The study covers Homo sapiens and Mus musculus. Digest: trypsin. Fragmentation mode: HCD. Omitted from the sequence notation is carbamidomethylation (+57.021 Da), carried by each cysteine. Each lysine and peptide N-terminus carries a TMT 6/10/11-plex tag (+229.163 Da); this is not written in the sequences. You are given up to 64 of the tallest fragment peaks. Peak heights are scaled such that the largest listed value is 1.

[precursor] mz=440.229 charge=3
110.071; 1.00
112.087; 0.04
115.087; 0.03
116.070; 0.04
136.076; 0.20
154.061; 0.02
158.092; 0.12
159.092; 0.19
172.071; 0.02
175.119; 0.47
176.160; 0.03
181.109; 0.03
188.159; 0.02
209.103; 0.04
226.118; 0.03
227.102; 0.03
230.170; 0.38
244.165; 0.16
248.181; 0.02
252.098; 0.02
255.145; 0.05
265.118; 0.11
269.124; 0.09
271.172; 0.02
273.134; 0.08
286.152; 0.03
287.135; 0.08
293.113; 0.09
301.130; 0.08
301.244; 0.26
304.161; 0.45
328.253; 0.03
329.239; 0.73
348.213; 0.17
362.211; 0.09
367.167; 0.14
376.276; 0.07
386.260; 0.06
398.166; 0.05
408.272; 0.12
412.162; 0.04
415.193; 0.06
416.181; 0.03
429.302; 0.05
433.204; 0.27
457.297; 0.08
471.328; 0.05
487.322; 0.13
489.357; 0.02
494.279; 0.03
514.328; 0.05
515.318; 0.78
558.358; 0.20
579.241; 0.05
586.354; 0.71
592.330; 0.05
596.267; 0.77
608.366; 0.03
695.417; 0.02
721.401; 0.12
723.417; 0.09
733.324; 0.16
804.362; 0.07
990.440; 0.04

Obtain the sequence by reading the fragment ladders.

The precursor m/z of 440.229 at charge 3+ translates to a neutral mass of 1317.665 Da.

y series, C-terminal end first, starting from the mass of water plus a proton (19.018):
y1 175.119: +156.101 = R
y2 304.161: +129.042 = E
y3 433.204: +129.043 = E
y4 596.267: +163.063 = Y
y5 733.324: +137.057 = H
y6 804.362: +71.038 = A
y7 990.440: +186.078 = W
Final y -> MH+: 328.23 = V with the terminal +229.16

b ladder, starting at 1.007 for a proton, read from the N-terminus:
b1 329.239: +328.232 = V with the terminal +229.16
b2 515.318: +186.079 = W
b3 586.354: +71.036 = A
b4 723.417: +137.063 = H

Peptide match VWAHYEER; calc. mass 1317.667 Da.

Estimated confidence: 99%
Fragment ions:
Imm-H	110.071
Imm-R-NH3	112.087
Imm-Y	136.076
y1-NH3	158.092
Imm-W	159.092
y1	175.119
int(AH-CO)	181.109
int(AH)	209.103
tag ion	230.170
int(YE-CO)	265.118
int(HY-CO)	273.134
y2-H2O	286.152
y2-NH3	287.135
int(YE)	293.113
int(HY)	301.130
a1	301.244
y2	304.161
b1	329.239
b4 2+	362.211
y5 2+	367.167
y3-H2O	415.193
y3-NH3	416.181
y3	433.204
a2	487.322
b2	515.318
a3	558.358
y4-NH3	579.241
b3	586.354
y4	596.267
a4	695.417
b4	723.417
y5	733.324
y6	804.362
y7	990.440